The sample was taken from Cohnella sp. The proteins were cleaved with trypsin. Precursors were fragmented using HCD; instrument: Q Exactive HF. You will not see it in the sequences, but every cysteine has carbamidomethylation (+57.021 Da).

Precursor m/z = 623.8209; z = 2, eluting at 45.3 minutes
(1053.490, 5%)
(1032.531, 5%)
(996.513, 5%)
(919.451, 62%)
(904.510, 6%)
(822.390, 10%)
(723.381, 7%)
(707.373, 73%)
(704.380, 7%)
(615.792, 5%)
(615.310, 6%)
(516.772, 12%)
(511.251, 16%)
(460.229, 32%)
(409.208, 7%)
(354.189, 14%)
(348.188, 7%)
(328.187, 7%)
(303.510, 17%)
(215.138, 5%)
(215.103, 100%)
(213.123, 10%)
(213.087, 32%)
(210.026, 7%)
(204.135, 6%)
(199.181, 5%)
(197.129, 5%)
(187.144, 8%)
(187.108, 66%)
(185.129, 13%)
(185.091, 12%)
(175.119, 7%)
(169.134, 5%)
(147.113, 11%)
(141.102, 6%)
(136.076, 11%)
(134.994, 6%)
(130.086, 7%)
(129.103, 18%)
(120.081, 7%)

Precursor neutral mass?
Multiplying (m/z − 1.00728) by 2 gives a neutral mass of 1245.627 Da.

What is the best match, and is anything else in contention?
DVLPDPVYNSK
Confidence in the match: 99%
Lower-ranked matches: -

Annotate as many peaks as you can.
147.113 y1, 348.188 y3, 511.251 y4, 707.373 y6, 354.189 y6²⁺, 919.451 y8, 460.229 y8²⁺, 1032.531 y9, 516.772 y9²⁺, 215.103 b2, 328.187 b3, 129.103 y1-H2O, 130.086 y1-NH3, 187.108 a2, 615.310 precursor-NH3²⁺, 169.134 internal-PV-CO, 185.091 internal-PD-CO, 197.129 internal-PV, 213.087 internal-PD, 409.208 internal-PDPV, 136.076 imm Y